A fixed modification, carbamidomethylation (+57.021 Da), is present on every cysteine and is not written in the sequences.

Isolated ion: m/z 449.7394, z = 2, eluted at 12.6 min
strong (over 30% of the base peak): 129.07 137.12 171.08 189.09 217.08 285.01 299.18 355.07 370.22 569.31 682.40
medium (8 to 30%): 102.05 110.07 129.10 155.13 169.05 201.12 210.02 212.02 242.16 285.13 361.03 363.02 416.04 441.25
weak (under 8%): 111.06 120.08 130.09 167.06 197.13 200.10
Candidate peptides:
1. TDLGAAAGSK[Label:13C(6)15N(2)] (secure)
Modifications: a heavy SILAC label on K10
Molecular formula: C30[13C]6H63N9[15N]2O15
Monoisotopic mass: 897.4647 Da
Explained intensity: 61%
Bond coverage: 7 of 9
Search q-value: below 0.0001
Protein: H/ACA ribonucleoprotein complex subunit 2 (NHP2, Q9NX24)
Protein's organism: Homo sapiens
Order not fixed by the main ion series: T1-D2, G4-A5
Peak annotations: 129.07 int GA, 137.12 y1-H2O, 155.13 y1, 189.09 a2, 200.10 int GAA, 217.08 b2, 242.16 y2, 299.18 y3, 370.22 y4, 441.25 y5, 569.31 y7, 682.40 y8

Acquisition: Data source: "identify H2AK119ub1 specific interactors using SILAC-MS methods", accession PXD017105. Organism: Homo sapiens. Sample conditions: strain: HEK293T; material: nuclear extract pull-down; extract: mononucleosome pull-down, in-gel digest; bait: H2AK119ub1 mononucleosome and unmodified H2A mononucleosome mixed. Digestion protease: trypsin. Mass spectrometer Q Exactive, fragmentation HCD.